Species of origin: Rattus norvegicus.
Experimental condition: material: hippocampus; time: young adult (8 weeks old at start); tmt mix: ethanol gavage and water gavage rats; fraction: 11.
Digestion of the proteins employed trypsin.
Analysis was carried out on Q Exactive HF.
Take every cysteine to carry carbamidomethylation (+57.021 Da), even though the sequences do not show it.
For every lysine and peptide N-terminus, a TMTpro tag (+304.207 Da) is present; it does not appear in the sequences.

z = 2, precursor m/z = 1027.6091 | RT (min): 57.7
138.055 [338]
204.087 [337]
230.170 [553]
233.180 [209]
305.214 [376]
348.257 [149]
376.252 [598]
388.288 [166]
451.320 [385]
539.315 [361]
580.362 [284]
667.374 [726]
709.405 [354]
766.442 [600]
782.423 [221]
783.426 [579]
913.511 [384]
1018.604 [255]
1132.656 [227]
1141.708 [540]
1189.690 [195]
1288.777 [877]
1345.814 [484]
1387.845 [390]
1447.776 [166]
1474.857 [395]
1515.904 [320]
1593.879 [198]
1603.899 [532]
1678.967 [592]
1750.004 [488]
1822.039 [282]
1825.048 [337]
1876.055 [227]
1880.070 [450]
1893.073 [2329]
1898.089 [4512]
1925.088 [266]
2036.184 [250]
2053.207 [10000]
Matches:
* AYQVFKEEK (0.99)
Mods: only the fixed ones; Precursor mass error: +0.3 ppm; Explained intensity: 28%; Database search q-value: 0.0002; Organism: Rattus norvegicus
Annotation: 305.214 [intact tag], 348.257 [a1], 376.252 [b1], 451.320 [y1], 539.315 [b2], 580.362 [y2], 667.374 [b3], 709.405 [y3], 766.442 [b4], 913.511 [b5], 1018.604 [precursor-H2O++], 1141.708 [y4], 1288.777 [y5], 1345.814 [b6], 1387.845 [y6], 1474.857 [b7], 1515.904 [y7], 1603.899 [b8], 1678.967 [y8]